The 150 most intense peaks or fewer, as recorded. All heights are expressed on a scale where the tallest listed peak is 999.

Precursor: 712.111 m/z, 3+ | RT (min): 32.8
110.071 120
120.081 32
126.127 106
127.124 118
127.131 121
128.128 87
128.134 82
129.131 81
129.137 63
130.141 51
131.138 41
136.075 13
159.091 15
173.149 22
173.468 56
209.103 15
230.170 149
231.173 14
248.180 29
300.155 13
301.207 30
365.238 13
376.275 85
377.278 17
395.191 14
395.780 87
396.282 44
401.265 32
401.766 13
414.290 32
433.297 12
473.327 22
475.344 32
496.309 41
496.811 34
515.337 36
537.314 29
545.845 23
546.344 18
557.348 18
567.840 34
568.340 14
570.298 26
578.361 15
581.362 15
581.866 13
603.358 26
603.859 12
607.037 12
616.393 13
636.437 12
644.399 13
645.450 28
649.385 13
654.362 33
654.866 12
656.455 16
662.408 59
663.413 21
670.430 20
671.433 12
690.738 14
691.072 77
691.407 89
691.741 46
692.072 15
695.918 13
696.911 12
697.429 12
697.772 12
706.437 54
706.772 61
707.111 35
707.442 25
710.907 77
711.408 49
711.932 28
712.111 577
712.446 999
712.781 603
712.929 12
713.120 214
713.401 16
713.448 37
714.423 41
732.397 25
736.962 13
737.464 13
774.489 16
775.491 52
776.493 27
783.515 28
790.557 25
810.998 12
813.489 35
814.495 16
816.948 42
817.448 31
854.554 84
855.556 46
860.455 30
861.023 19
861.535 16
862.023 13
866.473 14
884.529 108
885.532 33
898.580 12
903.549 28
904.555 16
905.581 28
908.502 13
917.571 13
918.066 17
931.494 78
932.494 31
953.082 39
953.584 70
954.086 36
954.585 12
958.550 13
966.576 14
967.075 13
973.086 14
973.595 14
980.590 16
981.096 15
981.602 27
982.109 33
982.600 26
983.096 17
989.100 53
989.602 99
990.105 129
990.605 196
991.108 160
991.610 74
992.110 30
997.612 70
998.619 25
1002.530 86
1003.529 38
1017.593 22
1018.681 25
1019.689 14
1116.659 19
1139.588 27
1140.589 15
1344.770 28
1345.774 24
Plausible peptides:
1. [+229.1629]-ALTFLQNVID[+57.0215]K[+229.1629]K[+229.1629], 90%
Chemical formula: C90[13C]12H171N20[15N]3O25
Calculated monoisotopic mass: 2133.3130 Da
Explained intensity: 53%
Backbone bonds with an ion: 10 of 11
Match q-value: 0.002
From protein: Large ribosomal subunit protein uL22 (CTHT_0067970, G0SGY1)
Taxon: Chaetomium thermophilum
Residues whose order the peaks leave open: D10-K11
Labelled peaks: [(120.081, "immonium F"), (126.127, "reporter"), (127.124, "reporter"), (127.131, "reporter"), (128.128, "reporter"), (128.134, "reporter"), (129.131, "reporter"), (129.137, "reporter"), (130.141, "reporter"), (131.138, "reporter"), (230.170, "cleaved tag"), (231.173, "cleaved tag+i"), (301.207, "b1"), (376.275, "y1"), (377.278, "y1+i"), (414.290, "b2"), (515.337, "b3"), (616.393, "y6^2"), (644.399, "b4-H2O"), (662.408, "b4"), (663.413, "b4+i"), (706.437, "p-NH3^3"), (706.772, "p-NH3^3+i"), (707.111, "p-NH3^3+2i"), (707.442, "p-NH3^3+3i"), (712.111, "p^3"), (712.446, "p^3+i"), (712.781, "p^3+2i"), (713.120, "p^3+3i"), (736.962, "y8^2"), (737.464, "y8^2+i"), (775.491, "b5"), (776.493, "b5+i"), (861.023, "y10^2"), (903.549, "b6"), (904.555, "b6+i"), (905.581, "y3"), (917.571, "y11^2"), (918.066, "y11^2+i"), (989.602, "a7"), (1017.593, "b7"), (1116.659, "b8")]

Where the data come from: The sample is from Thermochaetoides thermophila. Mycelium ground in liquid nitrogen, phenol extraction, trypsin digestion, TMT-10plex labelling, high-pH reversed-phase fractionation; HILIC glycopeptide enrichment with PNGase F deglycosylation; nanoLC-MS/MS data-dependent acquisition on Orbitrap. The sample: strain: CGMCC 3.17990; material: mycelium; medium: CCM medium; time: 3 days growth; temperature: 30, 50 and 55 °C mixed in one TMT set; fraction: 15. Protease used: trypsin. For these measurements the instrument was Q Exactive Plus and fragmentation was done by HCD.